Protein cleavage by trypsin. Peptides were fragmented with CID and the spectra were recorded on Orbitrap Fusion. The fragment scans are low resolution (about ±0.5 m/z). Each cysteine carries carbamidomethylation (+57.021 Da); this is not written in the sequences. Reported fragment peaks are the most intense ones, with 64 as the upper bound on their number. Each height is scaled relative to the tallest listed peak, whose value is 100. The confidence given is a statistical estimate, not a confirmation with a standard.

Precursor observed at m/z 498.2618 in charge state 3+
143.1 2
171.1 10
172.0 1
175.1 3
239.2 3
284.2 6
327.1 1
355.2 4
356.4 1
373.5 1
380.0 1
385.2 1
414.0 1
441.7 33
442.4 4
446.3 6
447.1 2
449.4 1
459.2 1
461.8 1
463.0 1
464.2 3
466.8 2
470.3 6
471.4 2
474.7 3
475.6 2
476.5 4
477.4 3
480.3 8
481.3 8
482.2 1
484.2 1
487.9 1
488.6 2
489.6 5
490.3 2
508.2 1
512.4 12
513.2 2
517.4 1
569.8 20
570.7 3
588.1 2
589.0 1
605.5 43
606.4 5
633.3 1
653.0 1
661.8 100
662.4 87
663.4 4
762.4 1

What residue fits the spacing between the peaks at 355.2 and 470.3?
Observed 115.1, residue mass 115.0, matched to aspartate (D).

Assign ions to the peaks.
- y1 +R, 175.1
- y10^2, 512.4
- y11^2 +D, 569.8
- y12^2 +A, 605.5
- y13^2 +L, 661.8
- y13^3, 441.7
- b2 +AV, 171.1
- b3 +L, 284.2
- b4 +A, 355.2
- b5 +D, 470.3
- a2, 143.1
- b5 isotope, 471.4

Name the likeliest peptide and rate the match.
AVLADPAGSDHGNIR
Est. probability: 0.99

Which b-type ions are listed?
b2, b3, b4 and b5.